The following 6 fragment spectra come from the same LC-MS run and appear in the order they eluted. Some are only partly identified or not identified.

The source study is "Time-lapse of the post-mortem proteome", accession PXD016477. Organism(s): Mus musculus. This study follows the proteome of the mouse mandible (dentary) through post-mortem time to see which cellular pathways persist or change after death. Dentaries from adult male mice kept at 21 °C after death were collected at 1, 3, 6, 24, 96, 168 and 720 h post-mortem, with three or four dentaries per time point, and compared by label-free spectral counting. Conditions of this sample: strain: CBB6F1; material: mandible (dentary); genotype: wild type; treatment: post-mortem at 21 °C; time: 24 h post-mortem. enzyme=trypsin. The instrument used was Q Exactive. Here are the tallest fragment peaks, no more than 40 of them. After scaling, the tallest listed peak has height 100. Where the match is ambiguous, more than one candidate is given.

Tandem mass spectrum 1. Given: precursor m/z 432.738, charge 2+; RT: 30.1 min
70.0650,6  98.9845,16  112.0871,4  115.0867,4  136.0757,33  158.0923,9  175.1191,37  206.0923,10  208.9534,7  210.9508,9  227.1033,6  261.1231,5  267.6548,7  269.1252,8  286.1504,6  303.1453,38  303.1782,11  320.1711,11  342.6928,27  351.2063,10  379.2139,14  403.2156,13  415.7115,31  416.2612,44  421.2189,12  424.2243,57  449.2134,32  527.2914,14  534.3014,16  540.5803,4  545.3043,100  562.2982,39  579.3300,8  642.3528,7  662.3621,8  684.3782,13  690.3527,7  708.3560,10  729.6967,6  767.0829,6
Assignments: none
Proposed peptide: unidentified

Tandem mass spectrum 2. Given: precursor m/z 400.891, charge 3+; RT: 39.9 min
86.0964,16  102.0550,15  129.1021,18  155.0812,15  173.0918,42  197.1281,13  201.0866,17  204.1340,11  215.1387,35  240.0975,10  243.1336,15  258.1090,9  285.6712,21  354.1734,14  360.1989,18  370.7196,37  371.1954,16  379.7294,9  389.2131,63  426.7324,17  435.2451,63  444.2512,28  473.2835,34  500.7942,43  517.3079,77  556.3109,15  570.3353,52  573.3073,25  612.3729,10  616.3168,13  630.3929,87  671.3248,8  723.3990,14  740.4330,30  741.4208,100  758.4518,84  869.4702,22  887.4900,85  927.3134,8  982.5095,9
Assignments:
630.3929,y_7+
758.4518,y_8+ +Q
887.4900,y_9+ +E
371.1954,b_8++
612.3729,y_7-H2O+
740.4330,y_8-H2O+
741.4208,y_8-NH3+
869.4702,y_9-H2O+
556.3109,y_12-H2O++
86.0964,immonium L/I
102.0550,immonium E
Proposed peptide: AGGKEQAVVALAS - long shot

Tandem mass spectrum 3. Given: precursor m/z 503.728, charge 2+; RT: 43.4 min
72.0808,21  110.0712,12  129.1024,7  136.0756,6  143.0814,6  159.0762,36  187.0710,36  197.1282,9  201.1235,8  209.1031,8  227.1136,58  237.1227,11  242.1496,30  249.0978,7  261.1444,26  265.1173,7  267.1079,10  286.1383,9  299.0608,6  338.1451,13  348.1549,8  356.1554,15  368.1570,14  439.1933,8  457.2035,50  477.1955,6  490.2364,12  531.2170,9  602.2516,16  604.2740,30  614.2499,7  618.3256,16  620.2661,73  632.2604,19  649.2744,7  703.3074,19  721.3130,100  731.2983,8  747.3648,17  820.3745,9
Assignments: none
Proposed peptide: not identified

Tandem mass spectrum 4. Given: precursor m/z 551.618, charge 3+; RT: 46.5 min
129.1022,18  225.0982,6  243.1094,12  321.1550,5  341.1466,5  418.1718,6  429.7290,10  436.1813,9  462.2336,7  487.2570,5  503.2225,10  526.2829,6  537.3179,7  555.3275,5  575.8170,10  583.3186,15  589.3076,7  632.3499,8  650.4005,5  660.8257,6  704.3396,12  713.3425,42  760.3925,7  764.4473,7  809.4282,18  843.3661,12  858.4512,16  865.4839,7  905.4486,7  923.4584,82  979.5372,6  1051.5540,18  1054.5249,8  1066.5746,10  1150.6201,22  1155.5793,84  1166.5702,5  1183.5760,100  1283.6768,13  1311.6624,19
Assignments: none
Proposed peptide: no reliable match

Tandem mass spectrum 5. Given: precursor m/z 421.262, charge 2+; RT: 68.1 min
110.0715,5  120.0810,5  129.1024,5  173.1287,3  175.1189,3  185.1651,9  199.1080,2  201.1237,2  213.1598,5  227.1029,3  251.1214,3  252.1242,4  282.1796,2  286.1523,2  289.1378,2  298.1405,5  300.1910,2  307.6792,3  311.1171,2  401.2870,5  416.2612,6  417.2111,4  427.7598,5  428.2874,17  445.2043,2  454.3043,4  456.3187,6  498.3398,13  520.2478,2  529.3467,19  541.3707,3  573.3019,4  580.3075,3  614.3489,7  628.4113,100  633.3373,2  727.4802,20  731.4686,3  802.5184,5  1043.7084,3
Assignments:
428.2874,y_4+
541.3707,y_5+ +L
628.4113,y_6+ +S
727.4802,y_7+ +V
129.1024,y_1-H2O+
173.1287,int. SL-CO
201.1237,int. SL
282.1796,int. LPA
300.1910,int. VSL
Proposed peptide: GGVSLPALK - toss-up

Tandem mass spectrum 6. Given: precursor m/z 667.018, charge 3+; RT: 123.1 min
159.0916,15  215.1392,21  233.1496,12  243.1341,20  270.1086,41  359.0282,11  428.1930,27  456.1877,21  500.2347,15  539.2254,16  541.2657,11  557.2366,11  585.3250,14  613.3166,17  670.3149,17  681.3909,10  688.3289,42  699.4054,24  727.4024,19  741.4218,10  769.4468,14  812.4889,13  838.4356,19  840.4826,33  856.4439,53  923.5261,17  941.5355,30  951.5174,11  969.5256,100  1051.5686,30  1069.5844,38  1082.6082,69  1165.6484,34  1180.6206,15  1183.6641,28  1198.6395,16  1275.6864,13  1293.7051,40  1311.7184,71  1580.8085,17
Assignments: none
Proposed peptide: not identified